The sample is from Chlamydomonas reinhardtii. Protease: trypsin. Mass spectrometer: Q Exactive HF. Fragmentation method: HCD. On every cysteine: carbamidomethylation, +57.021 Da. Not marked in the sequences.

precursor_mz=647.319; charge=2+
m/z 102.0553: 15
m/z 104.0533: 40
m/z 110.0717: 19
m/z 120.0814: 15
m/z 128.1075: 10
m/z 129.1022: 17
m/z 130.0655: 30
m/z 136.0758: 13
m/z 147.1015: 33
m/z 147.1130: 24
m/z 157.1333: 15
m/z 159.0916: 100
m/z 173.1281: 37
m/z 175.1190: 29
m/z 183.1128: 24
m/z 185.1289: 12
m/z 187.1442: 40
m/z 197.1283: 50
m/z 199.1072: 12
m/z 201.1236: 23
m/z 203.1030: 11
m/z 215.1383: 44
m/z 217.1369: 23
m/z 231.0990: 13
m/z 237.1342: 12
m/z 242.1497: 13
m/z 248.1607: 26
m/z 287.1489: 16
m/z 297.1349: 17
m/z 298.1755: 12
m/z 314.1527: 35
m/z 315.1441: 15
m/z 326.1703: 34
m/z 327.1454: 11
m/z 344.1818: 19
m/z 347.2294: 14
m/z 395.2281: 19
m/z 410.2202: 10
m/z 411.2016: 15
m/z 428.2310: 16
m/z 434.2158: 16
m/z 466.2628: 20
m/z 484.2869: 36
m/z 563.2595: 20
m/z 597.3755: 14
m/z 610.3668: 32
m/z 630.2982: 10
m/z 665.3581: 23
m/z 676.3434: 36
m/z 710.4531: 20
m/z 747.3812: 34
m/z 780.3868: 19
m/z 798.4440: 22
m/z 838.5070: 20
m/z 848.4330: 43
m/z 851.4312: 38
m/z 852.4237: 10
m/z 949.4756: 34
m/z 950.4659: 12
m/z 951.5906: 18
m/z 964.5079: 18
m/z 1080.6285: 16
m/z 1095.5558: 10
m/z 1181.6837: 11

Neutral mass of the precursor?
The value is 1292.623 Da, the product of (m/z − 1.00728) and 2.

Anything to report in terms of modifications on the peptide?
No modifications to list.

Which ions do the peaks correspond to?
immonium W at 159.09 | y7 at 848.43 | y5 at 676.34 | y6 at 747.38 | y8 at 949.48 | y1 at 175.12 | y4 at 563.26 | y3 at 434.22 | immonium E at 102.06 | b3-H2O at 327.15

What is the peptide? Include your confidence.
ASWTTALEVCR 99%